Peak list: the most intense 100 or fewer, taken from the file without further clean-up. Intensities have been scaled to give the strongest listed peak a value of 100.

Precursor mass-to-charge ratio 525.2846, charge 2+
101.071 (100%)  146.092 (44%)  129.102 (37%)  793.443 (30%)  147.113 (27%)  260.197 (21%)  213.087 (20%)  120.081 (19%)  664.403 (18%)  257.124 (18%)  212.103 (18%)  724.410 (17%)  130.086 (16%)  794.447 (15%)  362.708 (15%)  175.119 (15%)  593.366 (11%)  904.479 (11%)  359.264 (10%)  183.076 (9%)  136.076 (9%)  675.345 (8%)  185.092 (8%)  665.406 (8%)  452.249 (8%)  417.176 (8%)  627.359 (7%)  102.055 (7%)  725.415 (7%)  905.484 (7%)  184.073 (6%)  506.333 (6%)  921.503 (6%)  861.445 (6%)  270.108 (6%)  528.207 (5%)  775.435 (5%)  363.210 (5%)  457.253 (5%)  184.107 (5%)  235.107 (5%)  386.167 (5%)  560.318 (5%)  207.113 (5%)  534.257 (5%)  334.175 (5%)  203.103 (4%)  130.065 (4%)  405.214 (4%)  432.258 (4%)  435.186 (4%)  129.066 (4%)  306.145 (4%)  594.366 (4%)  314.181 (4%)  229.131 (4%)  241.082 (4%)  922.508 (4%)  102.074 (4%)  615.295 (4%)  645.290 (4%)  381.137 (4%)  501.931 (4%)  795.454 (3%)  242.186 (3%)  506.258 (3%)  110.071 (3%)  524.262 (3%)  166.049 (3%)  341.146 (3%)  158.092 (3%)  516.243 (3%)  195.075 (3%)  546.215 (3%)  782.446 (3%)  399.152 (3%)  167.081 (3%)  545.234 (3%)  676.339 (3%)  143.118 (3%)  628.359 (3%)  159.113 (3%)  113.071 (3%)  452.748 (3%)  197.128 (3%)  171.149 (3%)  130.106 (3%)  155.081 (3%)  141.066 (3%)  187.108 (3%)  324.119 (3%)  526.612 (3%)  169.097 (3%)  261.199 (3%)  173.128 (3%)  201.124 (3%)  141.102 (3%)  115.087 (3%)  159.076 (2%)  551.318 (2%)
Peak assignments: 147.113: y1 +K, 260.197: y2 +L, 359.264: y3 +V, 506.333: y4 +F, 593.366: y5 +S, 664.403: y6 +A, 793.443: y7 +E, 921.503: y8 +Q, 129.066: b1 +[Carbamidomethyl]-A, 257.124: b2 +Q, 386.167: b3 +E, 129.102: y1-H2O, 130.086: y1-NH3, 242.186: y2-H2O, 775.435: y7-H2O, 904.479: y8-NH3, 452.249: y8-H2O++, 101.071: a1, 229.131: a2, 141.066: int. AS-H2O, 159.076: int. AS, 207.113: int. SF-CO, 235.107: int. SF, 306.145: int. ASF, 334.175: int. SFV, 405.214: int. ASFV, 435.186: int. EASF, 102.055: imm E, 120.081: imm F, 102.074: a1 iso1, 130.106: y1-H2O iso1, 261.199: y2 iso1, 452.748: y8-H2O++ iso1, 594.366: y5 iso1, 665.406: y6 iso1, 794.447: y7 iso1, 795.454: y7 iso2, 905.484: y8-NH3 iso1, 922.508: y8 iso1
Candidates:
1) [Carbamidomethyl]-AQEASFVLK 90%
Modified residues: carbamidomethylation on the N-terminus
Monoisotopic mass: 1048.5553 Da
Bond coverage: 8 of 8
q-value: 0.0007
Organism: Chlorella vulgaris
Neutral mass: 1048.555 Da

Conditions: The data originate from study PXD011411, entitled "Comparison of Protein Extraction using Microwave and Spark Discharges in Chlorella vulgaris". Taxonomy: Chlorella vulgaris. Sample conditions: material: whole cells; treatment: spark discharge; extract: pellet; time: directly processed. Protease: trypsin. Precursors were fragmented using HCD; instrument: Q Exactive.